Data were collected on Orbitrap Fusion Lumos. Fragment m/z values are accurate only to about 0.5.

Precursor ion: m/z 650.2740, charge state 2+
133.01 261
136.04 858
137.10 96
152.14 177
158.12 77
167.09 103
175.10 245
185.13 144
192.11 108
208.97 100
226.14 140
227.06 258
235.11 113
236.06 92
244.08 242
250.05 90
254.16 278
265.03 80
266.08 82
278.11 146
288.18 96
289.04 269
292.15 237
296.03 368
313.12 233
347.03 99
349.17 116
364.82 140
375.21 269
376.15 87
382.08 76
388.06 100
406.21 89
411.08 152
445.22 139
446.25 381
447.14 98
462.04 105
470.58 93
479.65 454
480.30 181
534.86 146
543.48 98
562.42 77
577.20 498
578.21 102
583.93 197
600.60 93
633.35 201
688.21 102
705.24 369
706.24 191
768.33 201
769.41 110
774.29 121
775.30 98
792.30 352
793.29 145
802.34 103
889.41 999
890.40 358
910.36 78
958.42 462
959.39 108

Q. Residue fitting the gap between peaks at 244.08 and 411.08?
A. Observed 167.00, residue mass 167.00, matched to serine (S) with phosphorylation.

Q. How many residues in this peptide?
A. 11 residues.

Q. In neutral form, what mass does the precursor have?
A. First m/z − 1.00728, then × 2: 1298.533 Da.

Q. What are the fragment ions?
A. y1 (175.10); y2 (288.18); y3 (375.21); y4 (446.25); y5 (577.20); y6 (705.24); y7 (792.30); y8 (889.41); y8^2 (445.22); b2 (244.08); b3 (411.08); y1-17 (158.12); y9-98 (958.42); y9-98^2 (479.65); b2-18 (226.14); b2-17 (227.06); b3-98 (313.12); y3 M+1 (376.15); y4 M+1 (447.14); y5 M+1 (578.21); y6 M+1 (706.24); y7 M+1 (793.29); y8 M+1 (890.40); y9-98 M+1 (959.39)

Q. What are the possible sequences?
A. DQS[Phospho]PSQMASLR
Estimated confidence: confident

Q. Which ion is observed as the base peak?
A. The peak at m/z 889.41 belongs to y8, i.e. the last 8 residues (PSQMASLR), charge 1+.

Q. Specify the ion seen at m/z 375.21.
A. At m/z 375.21 the ion is y3, which denotes the last 3 residues (SLR), charge 1+.

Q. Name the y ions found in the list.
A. y1, y2, y3, y4, y5, y6, y7 and y8.

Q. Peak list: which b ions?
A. b2 and b3.